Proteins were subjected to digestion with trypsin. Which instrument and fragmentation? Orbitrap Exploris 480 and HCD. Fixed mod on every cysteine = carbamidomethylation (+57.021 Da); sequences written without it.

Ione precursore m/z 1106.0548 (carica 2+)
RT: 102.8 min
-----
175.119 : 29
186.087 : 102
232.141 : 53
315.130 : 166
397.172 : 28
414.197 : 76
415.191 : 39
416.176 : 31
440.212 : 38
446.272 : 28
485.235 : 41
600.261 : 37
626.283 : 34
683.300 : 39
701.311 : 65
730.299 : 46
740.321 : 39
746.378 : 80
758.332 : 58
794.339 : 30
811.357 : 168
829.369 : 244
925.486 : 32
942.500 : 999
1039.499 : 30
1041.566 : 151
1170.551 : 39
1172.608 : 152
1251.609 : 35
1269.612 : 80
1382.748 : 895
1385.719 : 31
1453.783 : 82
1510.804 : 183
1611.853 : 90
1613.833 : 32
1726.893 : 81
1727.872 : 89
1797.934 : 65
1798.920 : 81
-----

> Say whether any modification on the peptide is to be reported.
No, none to report.

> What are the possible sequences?
GQEVADTGAPIMVPVGNETLGR
Probability correct: 99%

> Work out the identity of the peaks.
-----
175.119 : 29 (y(1))
186.087 : 102 (b(2))
232.141 : 53 (y(2))
315.130 : 166 (b(3))
397.172 : 28 (b(4)-NH3)
414.197 : 76 (b(4))
415.191 : 39 (unknown)
416.176 : 31 (unknown)
440.212 : 38 (unknown)
446.272 : 28 (y(4))
485.235 : 41 (b(5))
600.261 : 37 (b(6))
626.283 : 34 (unknown)
683.300 : 39 (b(7)-H2O)
701.311 : 65 (b(7))
730.299 : 46 (unknown)
740.321 : 39 (b(8)-H2O)
746.378 : 80 (y(7))
758.332 : 58 (b(8))
794.339 : 30 (unknown)
811.357 : 168 (b(9)-H2O)
829.369 : 244 (b(9))
925.486 : 32 (unknown)
942.500 : 999 (y(9))
1039.499 : 30 (b(11))
1041.566 : 151 (y(10))
1170.551 : 39 (b(12))
1172.608 : 152 (y(11))
1251.609 : 35 (b(13)-H2O)
1269.612 : 80 (b(13))
1382.748 : 895 (y(13))
1385.719 : 31 (unknown)
1453.783 : 82 (y(14))
1510.804 : 183 (y(15))
1611.853 : 90 (y(16))
1613.833 : 32 (unknown)
1726.893 : 81 (y(17))
1727.872 : 89 (unknown)
1797.934 : 65 (unknown)
1798.920 : 81 (unknown)
-----

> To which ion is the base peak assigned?
Identity of m/z 942.500: y(9) - the last 9 residues (PVGNETLGR), charge 1+.